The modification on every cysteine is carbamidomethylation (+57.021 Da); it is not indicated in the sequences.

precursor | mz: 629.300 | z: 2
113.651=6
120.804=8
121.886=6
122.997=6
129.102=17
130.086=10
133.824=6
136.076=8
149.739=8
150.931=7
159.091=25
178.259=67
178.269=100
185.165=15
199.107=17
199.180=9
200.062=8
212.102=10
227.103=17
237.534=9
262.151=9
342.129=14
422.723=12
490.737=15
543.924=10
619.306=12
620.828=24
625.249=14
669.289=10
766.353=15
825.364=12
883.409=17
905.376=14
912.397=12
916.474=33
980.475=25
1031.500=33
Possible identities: {"PEDPSLLEDSR": "75%"}
Precursor neutral mass: 1256.585 Da
Fragment matches: a2 199.107 | b2 227.103 | y2 262.151 | b3 342.129 | y5 619.306 | y8 916.474 | y9 1031.500

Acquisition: The sample: organism: Papio (baboon). The enzyme used for digestion was trypsin. How were the spectra acquired? On Orbitrap Fusion Lumos, using HCD.